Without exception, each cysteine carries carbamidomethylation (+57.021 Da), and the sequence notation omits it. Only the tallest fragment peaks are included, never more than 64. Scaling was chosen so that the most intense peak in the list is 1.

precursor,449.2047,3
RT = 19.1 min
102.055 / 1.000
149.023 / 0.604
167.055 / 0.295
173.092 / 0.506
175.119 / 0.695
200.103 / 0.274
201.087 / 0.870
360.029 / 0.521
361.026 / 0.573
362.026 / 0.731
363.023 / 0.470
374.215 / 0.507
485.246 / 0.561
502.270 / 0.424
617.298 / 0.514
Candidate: AEAQEAEDQQAR 90%
PTMs: none
Formula: C52H84N18O24
Calculated monoisotopic mass: 1344.5906 Da
Precursor mass error: +1.3 ppm
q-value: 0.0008
Observed mass: 1344.592 Da
What each peak is: imm E = 102.055, a2 = 173.092, y1 = 175.119, int AQ = 200.103, b2 = 201.087, y3 = 374.215, y4-NH3 = 485.246, y4 = 502.270, y5 = 617.298

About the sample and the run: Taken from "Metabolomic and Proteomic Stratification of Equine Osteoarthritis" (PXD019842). The biological material was derived from Equus caballus. Recorded for this sample: material: synovial fluid; extract: ProteoMiner depleted. Proteins were subjected to digestion with trypsin. Tandem mass spectra were obtained on Q Exactive.